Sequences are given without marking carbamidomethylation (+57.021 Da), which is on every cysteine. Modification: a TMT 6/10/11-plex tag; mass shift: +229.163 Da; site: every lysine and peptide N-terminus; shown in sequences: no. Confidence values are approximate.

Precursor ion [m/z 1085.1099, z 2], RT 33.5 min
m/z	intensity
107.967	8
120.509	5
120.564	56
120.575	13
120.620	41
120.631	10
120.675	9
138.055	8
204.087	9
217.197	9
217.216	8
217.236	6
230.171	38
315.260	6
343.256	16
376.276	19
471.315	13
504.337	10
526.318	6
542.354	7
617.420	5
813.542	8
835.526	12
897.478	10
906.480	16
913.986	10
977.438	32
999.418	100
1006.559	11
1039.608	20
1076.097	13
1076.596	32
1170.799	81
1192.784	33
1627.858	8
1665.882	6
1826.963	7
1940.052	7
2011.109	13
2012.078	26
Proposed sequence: LQACCDKPVLQK and a sodium ion in place of a proton (+21.982 Da), position not fixed by the fragments, probability 90%
From protein: Albumin (Alb, P02770); Protein positions: 299-310; Measured neutral mass: 2168.205 Da
Peak annotations: 230.171 intact tag; 315.260 a1; 343.256 b1; 376.276 y1; 471.315 b2; 504.337 y2; 542.354 b3; 617.420 y3; 813.542 y5; 897.478 b11++; 913.986 y11++; 999.418 b6; 1076.097 p-H2O++; 1076.596 p-NH3++; 1170.799 y6; 1627.858 y9; 1665.882 b10; 1826.963 y11

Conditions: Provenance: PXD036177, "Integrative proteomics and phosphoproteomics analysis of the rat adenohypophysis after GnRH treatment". The sample derives from Rattus norvegicus. Sample details: material: adenohypophysis; multiplexed conditions: negative control and GnRH (gonadorelin) treated. The proteins had been digested by trypsin. Which instrument and fragmentation? Q Exactive HF and HCD.